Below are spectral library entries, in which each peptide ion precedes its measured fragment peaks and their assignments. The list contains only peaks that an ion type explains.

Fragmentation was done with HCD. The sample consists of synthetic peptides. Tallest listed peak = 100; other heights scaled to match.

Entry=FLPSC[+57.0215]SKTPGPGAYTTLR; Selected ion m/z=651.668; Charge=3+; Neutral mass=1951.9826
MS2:
(120.081, 48) <F immonium>
(127.086, 3) <internal-PG-CO>
(133.043, 5) <C(cam) immonium>
(136.076, 7) <Y immonium>
(155.081, 6) <internal-PG>
(157.097, 8) <internal-PS-CO>
(175.119, 9) <y1>
(185.092, 9) <internal-PS>
(198.124, 3) <internal-SK-H2O>
(216.134, 11) <internal-SK>
(220.075, 2) <internal-SC[+57.0215]-CO>
(226.118, 4) <internal-PGA>
(233.164, 40) <a2>
(248.069, 9) <internal-SC[+57.0215]>
(261.159, 7) <b2>
(327.113, 9) <internal-PSC[+57.0215]-H2O>
(335.102, 3) <internal-SC[+57.0215]S>
(345.122, 7) <internal-PSC[+57.0215]>
(376.164, 5) <internal-C[+57.0215]SK>
(389.250, 4) <y3>
(432.155, 6) <internal-PSC[+57.0215]S>
(439.739, 14) <y8++>
(463.197, 3) <internal-SC[+57.0215]SK>
(477.211, 4) <internal-C[+57.0215]SKT>
(490.298, 9) <y4>
(516.777, 8) <y10++>
(558.295, 2) <y11-H2O++>
(560.249, 8) <internal-PSC[+57.0215]SK>
(564.951, 2) <y16+++>
(567.298, 3) <y11++>
(653.360, 15) <y5>
(661.296, 8) <internal-PSC[+57.0215]SKT>
(724.401, 9) <y6>
(754.881, 2) <y14++>
(781.419, 22) <y7>
(798.392, 6) <y15++>
(846.919, 3) <y16++>
(878.474, 16) <y8>
(935.494, 19) <y9>
(1015.520, 5) <y10-NH3>
(1032.546, 100) <y10>
(1115.582, 4) <y11-H2O>
(1133.594, 20) <y11>
(1348.722, 3) <y13>
$$$$
Reliability: very strong, 99%

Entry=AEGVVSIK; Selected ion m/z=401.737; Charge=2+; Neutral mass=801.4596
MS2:
(102.055, 2) <E immonium>
(129.102, 2) <y1-H2O>
(147.113, 4) <y1>
(173.092, 41) <a2>
(201.087, 43) <b2>
(258.108, 4) <b3>
(260.196, 1) <y2>
(329.183, 4) <a4>
(347.229, 12) <y3>
(357.177, 2) <b4>
(366.218, 2) <y7++>
(392.732, 6) <precursor-H2O++>
(446.297, 12) <y4>
(545.364, 3) <y5>
(602.387, 100) <y6>
(713.422, 4) <y7-H2O>
(731.429, 9) <y7>
$$$$
Reliability: very strong, 99%

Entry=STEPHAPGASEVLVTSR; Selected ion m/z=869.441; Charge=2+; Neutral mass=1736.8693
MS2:
(235.119, 9) <internal-PH>
(300.119, 1) <b3-H2O>
(306.155, 5) <internal-PHA>
(363.198, 3) <y3>
(435.197, 1) <internal-EPHA>
(462.264, 2) <y4>
(524.246, 3) <a5>
(534.229, 1) <b5-H2O>
(552.241, 12) <b5>
(575.350, 1) <y5>
(593.825, 2) <y12++>
(595.283, 11) <a6>
(605.268, 6) <b6-H2O>
(623.278, 60) <b6>
(662.352, 5) <y13++>
(674.420, 1) <y6>
(701.879, 2) <y14-H2O++>
(710.880, 100) <y14++>
(720.331, 1) <b7>
(766.398, 5) <y15-H2O++>
(775.402, 7) <y15++>
(825.928, 1) <y16++>
(848.391, 1) <b9>
(860.436, 25) <precursor-H2O++>
(890.492, 3) <y8>
(961.529, 2) <y9>
(1018.551, 2) <y10>
(1115.604, 100) <y11>
(1186.641, 18) <y12>
(1276.605, 2) <b13>
(1323.696, 3) <y13>
(1375.689, 2) <b14>
(1420.764, 2) <y14>
$$$$
Reliability: very strong, 99%

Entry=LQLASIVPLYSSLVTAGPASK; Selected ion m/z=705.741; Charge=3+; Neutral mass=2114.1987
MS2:
(136.076, 37) <Y immonium>
(242.150, 68) <b2>
(355.233, 14) <b3>
(402.235, 43) <y4>
(459.257, 70) <y5>
(461.238, 14) <internal-PLYS>
(530.294, 51) <y6>
(608.373, 15) <b6-H2O>
(626.388, 29) <b6>
(631.339, 100) <y7>
(695.881, 61) <y14++>
(707.445, 31) <b7-H2O>
(725.456, 47) <b7>
(730.408, 98) <y8>
(745.409, 13) <y15++>
(843.486, 24) <y9>
(930.524, 41) <y10>
(935.590, 21) <b9>
(1017.558, 35) <y11>
(1180.625, 18) <y12>
(1254.698, 19) <b12-H2O>
(1390.757, 24) <y14>
$$$$
Reliability: very strong, 99%